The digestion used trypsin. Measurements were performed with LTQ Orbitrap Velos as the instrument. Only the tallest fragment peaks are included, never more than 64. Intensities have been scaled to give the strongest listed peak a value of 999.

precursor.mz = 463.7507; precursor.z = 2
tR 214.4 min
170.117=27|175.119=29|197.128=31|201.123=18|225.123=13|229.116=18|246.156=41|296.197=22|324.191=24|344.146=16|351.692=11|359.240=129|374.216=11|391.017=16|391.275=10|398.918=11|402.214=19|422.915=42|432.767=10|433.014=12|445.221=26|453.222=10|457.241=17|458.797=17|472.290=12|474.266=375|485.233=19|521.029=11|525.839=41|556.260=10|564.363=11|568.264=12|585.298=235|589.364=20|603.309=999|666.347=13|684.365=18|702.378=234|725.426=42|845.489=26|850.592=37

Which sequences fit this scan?
[Gln->pyro-Glu]-QLVEDLAR
Posterior probability: 99%

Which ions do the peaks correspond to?
175.119: y1
197.128: a2
201.123: int(VE-28)
225.123: b2
229.116: int(VE)
246.156: y2
296.197: a3
324.191: b3
344.146: int(VED)
351.692: y6^2+
359.240: y3
457.241: y4-17
474.266: y4
568.264: b5
585.298: y5-18
603.309: y5
684.365: y6-18
702.378: y6